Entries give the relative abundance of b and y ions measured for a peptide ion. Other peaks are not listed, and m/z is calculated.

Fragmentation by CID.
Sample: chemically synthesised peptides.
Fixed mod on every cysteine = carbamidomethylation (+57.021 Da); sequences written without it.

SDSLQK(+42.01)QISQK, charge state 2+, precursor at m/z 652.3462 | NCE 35
203.066	1	b2
275.171	8	y2
290.098	7	b3
362.203	100	y3
403.182	7	b4
451.259	11	y7^2
475.287	36	y4
507.801	13	y8^2
531.241	16	b5
551.317	50	y9^2
603.346	49	y5
608.830	2	y10^2
701.346	27	b6
773.452	68	y6
829.405	19	b7
901.510	47	y7
942.489	86	b8
1014.594	5	y8
1029.521	16	b9
1101.626	3	y9
1157.580	20	b10

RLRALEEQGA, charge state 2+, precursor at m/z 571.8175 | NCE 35
270.192	2	b2
275.135	3	y3
305.711	3	b5^2
370.232	68	b6^2
404.178	2	y4
426.294	29	b3
434.754	100	b7^2
437.225	2	y8^2
493.767	3	y9^2
497.331	5	b4
498.783	34	b8^2
527.294	38	b9^2
533.220	7	y5
610.415	5	b5
717.341	3	y7
739.457	9	b6
868.500	3	b7
873.442	5	y8
986.527	9	y9
996.559	2	b8

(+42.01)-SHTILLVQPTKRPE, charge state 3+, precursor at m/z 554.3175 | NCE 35
245.113	4	y2
267.109	8	b2
354.208	2	b6^2
364.208	48	y6^2
368.156	13	b3
401.214	5	y3
403.742	3	b7^2
428.238	3	y7^2
467.771	2	b8^2
477.772	13	y8^2
481.241	11	b4
516.298	3	b9^2
529.309	6	y4
534.314	17	y9^2
590.856	44	y10^2
594.325	21	b5
630.357	8	y5
630.869	3	b11^2
647.398	38	y11^2
697.922	90	y12^2
707.409	51	b6
708.920	8	b12^2
727.410	100	y6
757.446	2	b13^2
766.451	4	y13^2
806.477	13	b7
855.468	6	y7
934.536	3	b8
954.537	2	y8

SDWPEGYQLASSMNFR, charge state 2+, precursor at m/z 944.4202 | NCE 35
322.187	1	y2
389.146	2	b3
436.230	4	y3
567.271	5	y4
615.241	2	b5
654.303	13	y5
672.262	1	b6
741.335	30	y6
750.351	100	y13^2
812.372	19	y7
835.326	9	b7
843.391	40	y14^2
925.456	13	y8
963.384	3	b8
1053.515	12	y9
1076.468	9	b9
1147.505	15	b10
1216.578	6	y10
1234.537	4	b11
1273.599	10	y11
1321.570	2	b12
1402.642	2	y12
1452.610	2	b13
1499.695	8	y13
1566.653	1	b14
1713.721	1	b15

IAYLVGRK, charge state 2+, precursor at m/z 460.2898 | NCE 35
147.113	2	y1
185.128	17	b2
286.698	2	y5^2
303.214	15	y2
348.192	32	b3
360.235	35	y3
368.229	100	y6^2
403.748	42	y7^2
560.344	4	b5
572.388	37	y5
617.366	2	b6
735.451	41	y6
773.467	8	b7
806.488	6	y7

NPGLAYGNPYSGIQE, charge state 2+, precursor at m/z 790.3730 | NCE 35
269.124	2	b3
276.119	25	y2
382.208	7	b4
389.203	3	y3
446.225	8	y4
453.246	21	b5
533.257	29	y5
616.309	26	b6
673.330	13	b7
696.320	4	y6
884.426	3	b9
907.416	8	y8
964.437	30	y9
1047.489	48	b10
1127.500	27	y10
1134.521	25	b11
1191.543	30	b12
1198.537	15	y11
1304.627	100	b13
1432.686	4	b14

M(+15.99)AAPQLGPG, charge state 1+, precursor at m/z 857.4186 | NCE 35
290.117	2	b3
343.198	4	y4
515.228	7	b5
568.309	100	y6
628.312	52	b6
639.346	17	y7
685.334	55	b7
782.387	2	b8

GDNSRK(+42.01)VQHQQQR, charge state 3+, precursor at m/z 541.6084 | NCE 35
175.119	6	y1
303.178	25	y2
348.680	44	y5^2
400.206	6	b7^2
412.710	12	y6^2
431.236	56	y3
464.236	19	b8^2
530.232	62	b5
532.765	81	b9^2
559.295	100	y4
596.794	56	b10^2
625.347	12	y9^2
660.824	31	b11^2
668.863	31	y10^2
696.354	94	y5
700.337	12	b6
724.853	31	b12^2
725.885	37	y11^2
799.406	25	b7
824.412	31	y6
927.464	37	b8
1064.523	6	b9